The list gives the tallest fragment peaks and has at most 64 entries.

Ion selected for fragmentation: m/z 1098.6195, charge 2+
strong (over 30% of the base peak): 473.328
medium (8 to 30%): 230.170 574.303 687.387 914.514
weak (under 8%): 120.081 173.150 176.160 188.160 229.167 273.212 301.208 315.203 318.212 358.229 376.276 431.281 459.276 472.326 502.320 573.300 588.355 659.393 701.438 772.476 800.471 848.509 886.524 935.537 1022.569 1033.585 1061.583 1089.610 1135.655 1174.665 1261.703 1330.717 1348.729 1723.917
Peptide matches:
1) (+229.16)-AGTDLLNFLSSFIDPK(+229.16) [99%]
Matched intensity: 94%; Backbone bonds with an ion: 15 of 15; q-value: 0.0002
Ion assignments: 120.081 imm. F; 230.170 intact tag; 273.212 a1; 301.208 b1; 358.229 b2; 376.276 y1; 431.281 a3; 459.276 b3; 473.328 y2; 574.303 b4; 588.355 y3; 659.393 a5; 687.387 b5; 701.438 y4; 772.476 a6; 800.471 b6; 848.509 y5; 886.524 a7; 914.514 b7; 935.537 y6; 1022.569 y7; 1033.585 a8; 1061.583 b8; 1089.610 precursor-H2O 2+; 1135.655 y8; 1174.665 b9; 1261.703 b10; 1330.717 b11-H2O; 1348.729 b11; 1723.917 b14

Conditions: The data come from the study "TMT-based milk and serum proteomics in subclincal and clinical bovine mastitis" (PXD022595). The biological source of the sample is Bos taurus. The sample: material: serum. Enzyme used for proteolysis: trypsin. The instrument in this experiment was Q Exactive.